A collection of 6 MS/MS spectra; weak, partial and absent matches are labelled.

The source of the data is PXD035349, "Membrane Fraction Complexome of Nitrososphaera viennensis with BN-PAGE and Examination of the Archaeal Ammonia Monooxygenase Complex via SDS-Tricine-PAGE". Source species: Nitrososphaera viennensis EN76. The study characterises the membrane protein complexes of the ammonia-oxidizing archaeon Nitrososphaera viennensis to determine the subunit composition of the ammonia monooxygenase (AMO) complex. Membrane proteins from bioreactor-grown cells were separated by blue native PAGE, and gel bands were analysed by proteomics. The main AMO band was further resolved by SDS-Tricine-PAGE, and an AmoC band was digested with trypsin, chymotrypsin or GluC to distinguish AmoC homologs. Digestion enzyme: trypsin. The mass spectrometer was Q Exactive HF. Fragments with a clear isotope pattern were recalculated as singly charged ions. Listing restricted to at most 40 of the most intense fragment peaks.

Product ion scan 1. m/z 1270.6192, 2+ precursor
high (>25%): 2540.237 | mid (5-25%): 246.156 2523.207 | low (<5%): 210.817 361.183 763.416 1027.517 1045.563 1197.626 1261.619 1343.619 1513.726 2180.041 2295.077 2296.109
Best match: IASKPTVGGDRDNSDQIVNPDDAR
Certainty: 0.60
Assigned peaks: 246.16: y2, 361.18: y3, 1027.52: y9, 1343.62: y12, 1197.63: b12, 1513.73: b15, 2180.04: b21, 2295.08: b22, 1261.62: parent-H2O++, 2540.24: parent

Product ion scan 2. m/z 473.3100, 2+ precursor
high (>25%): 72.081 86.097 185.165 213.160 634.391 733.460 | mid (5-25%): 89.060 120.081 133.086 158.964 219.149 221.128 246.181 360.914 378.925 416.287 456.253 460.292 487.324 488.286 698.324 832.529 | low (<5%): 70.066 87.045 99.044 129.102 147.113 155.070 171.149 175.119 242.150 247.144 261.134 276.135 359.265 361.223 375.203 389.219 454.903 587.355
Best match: IVVFAGLVK
Certainty: 0.99
Assigned peaks: 147.11: y1, 246.18: y2, 359.27: y3, 416.29: y4, 487.32: y5, 634.39: y6, 733.46: y7, 832.53: y8, 213.16: b2, 587.36: b6, 129.10: y1-H2O, 185.17: a2, 219.15: internal VF-CO, 242.15: internal AGL, 247.14: internal VF, 276.14: internal FAG, 375.20: internal VFAG, 389.22: internal FAGL, 72.08: immonium V, 86.10: immonium L/I, 120.08: immonium F

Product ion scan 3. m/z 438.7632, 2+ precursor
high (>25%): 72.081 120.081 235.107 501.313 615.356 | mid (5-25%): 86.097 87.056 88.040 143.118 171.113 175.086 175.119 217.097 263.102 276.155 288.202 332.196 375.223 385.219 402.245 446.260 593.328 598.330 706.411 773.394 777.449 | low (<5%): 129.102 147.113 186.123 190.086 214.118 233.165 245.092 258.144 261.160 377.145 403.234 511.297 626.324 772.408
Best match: VALFAVEK
Certainty: 0.99
Assigned peaks: 147.11: y1, 276.16: y2, 375.22: y3, 446.26: y4, 593.33: y5, 706.41: y6, 777.45: y7, 171.11: b2, 129.10: y1-H2O, 258.14: y2-H2O, 143.12: a2, 332.20: internal ALF, 403.23: internal ALFA, 72.08: immonium V, 86.10: immonium L/I, 120.08: immonium F

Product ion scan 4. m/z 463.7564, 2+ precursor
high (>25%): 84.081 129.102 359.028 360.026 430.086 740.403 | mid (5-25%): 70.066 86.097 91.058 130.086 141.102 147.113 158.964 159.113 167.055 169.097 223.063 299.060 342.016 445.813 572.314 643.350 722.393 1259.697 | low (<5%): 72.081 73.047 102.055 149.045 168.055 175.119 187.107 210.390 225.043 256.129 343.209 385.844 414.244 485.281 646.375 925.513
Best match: SVPASAAPAR
Certainty: 0.99
Assigned peaks: 175.12: y1, 343.21: y3, 414.24: y4, 485.28: y5, 572.31: y6, 643.35: y7, 740.40: y8, 187.11: b2, 722.39: y8-H2O, 169.10: b2-H2O, 159.11: a2, 256.13: internal PAS, 70.07: immonium P, 72.08: immonium V

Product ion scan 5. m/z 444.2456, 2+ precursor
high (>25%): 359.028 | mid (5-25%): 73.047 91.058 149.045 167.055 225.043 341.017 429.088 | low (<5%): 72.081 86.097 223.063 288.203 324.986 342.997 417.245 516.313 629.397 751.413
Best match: EELVEIR
Certainty: 0.90
Assigned peaks: 288.20: y2, 417.25: y3, 516.31: y4, 629.40: y5, 72.08: immonium V, 86.10: immonium L/I

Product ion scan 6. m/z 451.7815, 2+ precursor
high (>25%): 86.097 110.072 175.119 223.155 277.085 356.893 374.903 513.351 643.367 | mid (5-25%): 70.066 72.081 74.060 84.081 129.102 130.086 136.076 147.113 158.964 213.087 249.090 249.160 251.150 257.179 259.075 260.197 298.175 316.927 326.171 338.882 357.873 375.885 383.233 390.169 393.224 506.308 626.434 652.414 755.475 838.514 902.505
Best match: HIGVVHIK
Certainty: 0.99
Assigned peaks: 147.11: y1, 260.20: y2, 652.41: y6, 251.15: b2, 506.31: b5, 643.37: b6, 129.10: y1-H2O, 130.09: y1-NH3, 223.16: a2, 393.22: internal GVVH, 72.08: immonium V, 84.08: immonium K-NH3, 86.10: immonium L/I, 110.07: immonium H